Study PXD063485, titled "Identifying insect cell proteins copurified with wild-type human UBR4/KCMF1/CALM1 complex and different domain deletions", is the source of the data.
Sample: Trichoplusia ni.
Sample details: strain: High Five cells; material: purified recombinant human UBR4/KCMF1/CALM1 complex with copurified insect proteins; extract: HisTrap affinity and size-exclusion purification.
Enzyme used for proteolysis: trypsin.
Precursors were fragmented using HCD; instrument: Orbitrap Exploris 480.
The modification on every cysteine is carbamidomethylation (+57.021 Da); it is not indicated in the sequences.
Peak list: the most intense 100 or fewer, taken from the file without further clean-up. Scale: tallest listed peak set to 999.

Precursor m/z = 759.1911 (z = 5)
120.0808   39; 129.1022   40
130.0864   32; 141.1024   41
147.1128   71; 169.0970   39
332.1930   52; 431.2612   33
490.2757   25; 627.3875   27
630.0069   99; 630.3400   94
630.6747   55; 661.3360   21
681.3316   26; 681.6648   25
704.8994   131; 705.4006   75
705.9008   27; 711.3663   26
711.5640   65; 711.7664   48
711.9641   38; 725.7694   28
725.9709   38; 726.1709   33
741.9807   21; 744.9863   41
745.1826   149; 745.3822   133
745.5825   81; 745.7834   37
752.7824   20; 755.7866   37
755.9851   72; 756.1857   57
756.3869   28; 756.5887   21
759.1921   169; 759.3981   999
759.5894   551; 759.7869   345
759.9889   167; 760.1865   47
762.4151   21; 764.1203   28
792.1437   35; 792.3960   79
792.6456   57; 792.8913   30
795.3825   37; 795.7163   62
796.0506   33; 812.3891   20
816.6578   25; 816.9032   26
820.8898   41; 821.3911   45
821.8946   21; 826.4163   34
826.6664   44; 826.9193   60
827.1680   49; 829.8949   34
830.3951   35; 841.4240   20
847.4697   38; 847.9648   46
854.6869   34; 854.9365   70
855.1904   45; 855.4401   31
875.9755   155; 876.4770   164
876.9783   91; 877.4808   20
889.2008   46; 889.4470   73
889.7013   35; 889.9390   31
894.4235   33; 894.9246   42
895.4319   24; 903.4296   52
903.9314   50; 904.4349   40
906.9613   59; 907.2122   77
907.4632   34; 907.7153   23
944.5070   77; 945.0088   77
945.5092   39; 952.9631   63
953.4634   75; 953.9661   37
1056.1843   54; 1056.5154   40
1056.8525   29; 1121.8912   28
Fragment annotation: 147.1128 is y1 +K, 332.1930 is y3 +GQ, 431.2612 is y4 +V, 627.3875 is y6 +PV, 704.8994 is y13++, 762.4151 is y14++ +D, 847.4697 is y16++ +GL, 875.9755 is y17++ +G, 944.5070 is y18++ +H, 630.0069 is y18+++, 711.3663 is y31^5, 744.9863 is y33^5 +PA, 169.0970 is b2 +AP, 490.2757 is b5 +AHL, 661.3360 is b11++, 829.8949 is b14++ +YSS, 903.4296 is b15++ +F, 952.9631 is b16++ +V, 681.3316 is b17+++ +H, 795.3825 is b21+++, 129.1022 is y1-H2O, 130.0864 is y1-NH3, 820.8898 is b14-H2O++, 894.4235 is b15-H2O++, 894.9246 is b15-NH3++, 141.1024 is a2, 755.7866 is p-NH3^5, 759.1921 is p^5, 120.0808 is immonium F, 630.3400 is y18+++ isotope, 630.6747 is y18+++ 2nd isotope, 681.6648 is b17+++ isotope, 705.4006 is y13++ isotope, 705.9008 is y13++ 2nd isotope, 711.5640 is y31^5 isotope, 711.7664 is y31^5 2nd isotope, 711.9641 is y31^5 3rd isotope, 745.1826 is y33^5 isotope, 745.3822 is y33^5 2nd isotope, 745.5825 is y33^5 3rd isotope, 755.9851 is p-NH3^5 isotope, 756.1857 is p-NH3^5 2nd isotope, 756.3869 is p-NH3^5 3rd isotope, 795.7163 is b21+++ isotope, 796.0506 is b21+++ 2nd isotope, 821.3911 is b14-H2O++ isotope, 821.8946 is b14-H2O++ 2nd isotope, 830.3951 is b14++ isotope, 847.9648 is y16++ isotope, 876.4770 is y17++ isotope, 876.9783 is y17++ 2nd isotope, 877.4808 is y17++ 3rd isotope, 895.4319 is b15-NH3++ isotope, 903.9314 is b15++ isotope, 904.4349 is b15++ 2nd isotope, 945.0088 is y18++ isotope, 945.5092 is y18++ 2nd isotope, 953.4634 is b16++ isotope, 953.9661 is b16++ 2nd isotope
Plausible peptides:
1) APAHLHRFYNNYSSFVHGGLDAPNRETLPVVGQK, probability 99%
PTMs: none; Formula: C171H255N51O48; Monoisotopic mass: 3790.9081 Da; Error: +2.9 ppm; Cleavages seen: 16 of 33; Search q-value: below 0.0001; Protein's organism: Trichoplusia ni; Observed mass: 3790.919 Da